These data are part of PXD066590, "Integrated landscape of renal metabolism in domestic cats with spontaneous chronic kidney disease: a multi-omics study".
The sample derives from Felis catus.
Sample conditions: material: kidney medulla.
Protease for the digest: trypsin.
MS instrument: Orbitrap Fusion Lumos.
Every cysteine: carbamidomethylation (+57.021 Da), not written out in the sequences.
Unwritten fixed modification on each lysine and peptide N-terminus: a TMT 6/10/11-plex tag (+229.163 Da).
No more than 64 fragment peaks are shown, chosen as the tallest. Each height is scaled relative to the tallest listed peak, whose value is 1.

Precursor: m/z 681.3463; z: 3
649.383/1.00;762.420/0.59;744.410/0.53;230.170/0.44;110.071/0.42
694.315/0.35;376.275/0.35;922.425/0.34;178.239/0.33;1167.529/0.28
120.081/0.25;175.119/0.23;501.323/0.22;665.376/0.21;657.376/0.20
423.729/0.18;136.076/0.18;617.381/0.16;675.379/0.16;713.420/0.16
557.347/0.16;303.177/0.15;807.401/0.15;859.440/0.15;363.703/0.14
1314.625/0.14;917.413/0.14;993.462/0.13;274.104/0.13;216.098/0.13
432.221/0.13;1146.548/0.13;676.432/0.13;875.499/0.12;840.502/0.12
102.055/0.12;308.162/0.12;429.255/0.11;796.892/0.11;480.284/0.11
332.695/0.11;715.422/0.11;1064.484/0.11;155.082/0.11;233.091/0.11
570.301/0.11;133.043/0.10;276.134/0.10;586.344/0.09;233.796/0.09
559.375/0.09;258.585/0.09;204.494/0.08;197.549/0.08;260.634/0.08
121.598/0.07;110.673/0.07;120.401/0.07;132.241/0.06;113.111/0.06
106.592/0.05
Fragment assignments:
* 175.119 = y1+ +R
* 303.177 = y2+ +Q
* 432.221 = y3+ +E
* 694.315 = y5+ +FD
* 807.401 = y6+ +L
* 922.425 = y7+ +D
* 993.462 = y8+ +A
* 1167.529 = y10+ +SS
* 501.323 = b3+ +LSA
* 762.420 = b6+ +SSS
* 875.499 = b7+ +I
* 657.376 = b5-H2O+
* 744.410 = b6-H2O+
* 274.104 = internal-SAD
* 102.055 = immonium E
* 120.081 = immonium F
* 230.170 = whole tag
Putative peptide: LSASSSISSADLFDEQR [0.99]
Elemental formula: C83[13C]4H141N22[15N]O33
Theoretical neutral mass: 2041.0167 Da
Precursor error: +0.2 ppm
Explained intensity: 40%
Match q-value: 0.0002
Species: Felis catus
Measured neutral mass: 2041.017 Da